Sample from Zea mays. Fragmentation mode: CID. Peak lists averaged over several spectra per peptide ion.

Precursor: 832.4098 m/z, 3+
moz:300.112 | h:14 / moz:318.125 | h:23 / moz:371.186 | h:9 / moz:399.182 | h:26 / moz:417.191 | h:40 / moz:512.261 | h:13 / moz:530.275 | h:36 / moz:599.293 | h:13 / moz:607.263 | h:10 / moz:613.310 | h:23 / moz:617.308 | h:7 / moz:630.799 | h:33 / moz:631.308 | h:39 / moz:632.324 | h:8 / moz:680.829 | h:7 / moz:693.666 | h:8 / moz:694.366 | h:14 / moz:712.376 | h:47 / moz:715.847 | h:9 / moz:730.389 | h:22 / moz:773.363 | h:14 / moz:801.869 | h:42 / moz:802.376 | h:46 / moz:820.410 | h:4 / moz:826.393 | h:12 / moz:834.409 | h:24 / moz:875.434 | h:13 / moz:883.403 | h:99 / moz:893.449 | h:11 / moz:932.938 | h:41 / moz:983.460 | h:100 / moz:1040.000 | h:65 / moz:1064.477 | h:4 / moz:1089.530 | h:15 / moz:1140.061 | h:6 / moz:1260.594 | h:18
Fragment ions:
1064.477: y9
1260.594: y11 +PV
630.799: y11^2
715.847: y13^2 +AV
773.363: y14^2 +D
801.869: y15^2 +G
883.403: y16^2 +Y
932.938: y17^2 +V
983.460: y18^2 +T
1040.000: y19^2 +I
1089.530: y20^2 +V
1140.061: y21^2 +T
318.125: b3 +TDT
417.191: b4 +V
530.275: b5 +I
730.389: b7 +TV
893.449: b8 +Y
300.112: b3-H2O
399.182: b4-H2O
512.261: b5-H2O
613.310: b6-H2O
712.376: b7-H2O
875.434: b8-H2O
826.393: precursor-H2O^3
631.308: y11^2 13C
802.376: y15^2 13C
First choice: TDTVITVYGDAVPVSDEEKDSVR
Probability correct: 0.99
Mods: none | Matched intensity: 89% | Backbone bonds with an ion: 11 of 22 | Stretches of unproven order: T1-D2, A11-V12, P13-V14, S15-R23